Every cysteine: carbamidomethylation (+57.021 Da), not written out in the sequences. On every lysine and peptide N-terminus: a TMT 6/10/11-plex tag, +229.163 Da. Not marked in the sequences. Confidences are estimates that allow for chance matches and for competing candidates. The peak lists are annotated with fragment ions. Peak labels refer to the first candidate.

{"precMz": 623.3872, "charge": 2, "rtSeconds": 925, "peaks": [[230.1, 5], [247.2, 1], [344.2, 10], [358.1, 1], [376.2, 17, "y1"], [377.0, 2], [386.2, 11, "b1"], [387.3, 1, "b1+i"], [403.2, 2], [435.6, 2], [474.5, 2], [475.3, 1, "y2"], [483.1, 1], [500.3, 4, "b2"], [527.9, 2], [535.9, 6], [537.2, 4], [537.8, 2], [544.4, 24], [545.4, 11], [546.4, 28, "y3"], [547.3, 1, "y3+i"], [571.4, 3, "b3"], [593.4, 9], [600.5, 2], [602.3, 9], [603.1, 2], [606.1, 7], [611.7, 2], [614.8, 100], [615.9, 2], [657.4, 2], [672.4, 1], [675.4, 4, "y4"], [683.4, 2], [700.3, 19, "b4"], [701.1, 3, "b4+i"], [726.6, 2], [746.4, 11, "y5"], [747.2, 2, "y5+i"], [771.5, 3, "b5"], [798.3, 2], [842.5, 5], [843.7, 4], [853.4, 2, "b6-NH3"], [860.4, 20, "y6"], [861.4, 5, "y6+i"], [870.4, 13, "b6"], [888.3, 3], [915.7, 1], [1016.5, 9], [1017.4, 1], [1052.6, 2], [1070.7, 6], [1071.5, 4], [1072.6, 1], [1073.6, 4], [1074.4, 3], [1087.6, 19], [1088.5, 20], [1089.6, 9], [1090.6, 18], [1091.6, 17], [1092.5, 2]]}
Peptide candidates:
1) RNAEAVK (99%)
Elemental formula: C48[13C]8H98N14[15N]2O15
Calculated monoisotopic mass: 1244.7607 Da
Precursor error: -0.7 ppm
Explained intensity: 30%
Bonds covered: 6 of 6
Observed mass: 1244.760 Da
Residues whose order the peaks leave open: none

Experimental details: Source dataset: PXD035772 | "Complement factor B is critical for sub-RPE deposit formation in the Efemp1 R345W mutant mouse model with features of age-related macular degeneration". Sample organism: Mus musculus. The proteins had been digested by trypsin. Precursors were fragmented using CID; instrument: Orbitrap Fusion Lumos. Fragment masses are of low resolution, good to about 0.5 m/z.